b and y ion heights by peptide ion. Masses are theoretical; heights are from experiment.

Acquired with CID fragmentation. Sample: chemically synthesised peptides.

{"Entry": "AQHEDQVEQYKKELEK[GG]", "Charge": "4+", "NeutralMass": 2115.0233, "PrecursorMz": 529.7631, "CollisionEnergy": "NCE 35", "peak_mz": [200.103, 261.156, 291.119, 337.162, 355.149, 380.714, 390.198, 404.683, 436.898, 444.761, 466.204, 469.204, 469.921, 503.282, 512.607, 550.949, 576.285, 581.231, 590.322, 593.964, 614.765, 619.299, 639.650, 654.843, 682.336, 704.378, 709.290, 742.860, 760.420, 768.407, 808.358], "i": [20, 10, 120, 70, 170, 10, 210, 110, 40, 90, 40, 50, 220, 30, 160, 20, 10, 180, 200, 10, 50, 20, 180, 999, 30, 410, 260, 20, 100, 90, 80], "assignment": ["b2", "y1", "b5++", "b3", "b6++", "y5++", "y2", "b7++", "y9+++", "y6++", "b4", "b8++", "y10+++", "y3", "y11+++", "y12+++", "b14+++", "b5", "y8++", "y13+++", "b10++", "b15+++", "y14+++", "y9++", "y15+++", "y10++", "b6", "b12++", "y5", "y11++", "b7"]}

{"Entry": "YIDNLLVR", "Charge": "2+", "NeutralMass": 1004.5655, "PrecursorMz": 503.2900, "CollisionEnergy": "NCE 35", "peak_mz": [175.119, 274.187, 277.155, 365.216, 387.271, 392.182, 421.758, 614.398, 619.309, 729.425, 732.393, 831.461, 842.509], "i": [70, 120, 230, 10, 230, 50, 10, 80, 70, 999, 40, 40, 30], "assignment": ["y1", "y2", "b2", "y6++", "y3", "b3", "y7++", "y5", "b5", "y6", "b6", "b7", "y7"]}

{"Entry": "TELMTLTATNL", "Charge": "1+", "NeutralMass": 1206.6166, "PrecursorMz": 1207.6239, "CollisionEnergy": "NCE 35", "peak_mz": [475.222, 519.277, 576.270, 632.361, 689.354, 790.401, 861.439, 864.450, 962.486, 977.534, 1076.529], "i": [38, 96, 96, 96, 423, 288, 999, 154, 864, 250, 922], "assignment": ["b4", "y5", "b5", "y6", "b6", "b7", "b8", "y8", "b9", "y9", "b10"]}

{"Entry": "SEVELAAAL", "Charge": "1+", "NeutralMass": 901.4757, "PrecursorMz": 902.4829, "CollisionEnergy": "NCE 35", "peak_mz": [458.297, 558.277, 587.340, 629.314, 700.351, 771.388], "i": [20, 20, 30, 110, 410, 999], "assignment": ["y5", "b5", "y6", "b6", "b7", "b8"]}

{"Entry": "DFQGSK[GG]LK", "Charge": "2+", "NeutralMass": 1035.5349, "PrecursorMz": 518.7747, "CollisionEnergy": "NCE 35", "peak_mz": [147.113, 260.197, 263.103, 295.187, 387.727, 389.180, 391.161, 448.183, 461.261, 502.335, 535.215, 589.367, 646.388, 774.447, 777.353, 890.437, 921.515], "i": [10, 50, 90, 50, 130, 20, 60, 40, 999, 50, 10, 70, 549, 240, 30, 110, 40], "assignment": ["y1", "y2", "b2", "y4++", "y6++", "b6++", "b3", "b4", "y7++", "y3", "b5", "y4", "y5", "y6", "b6", "b7", "y7"]}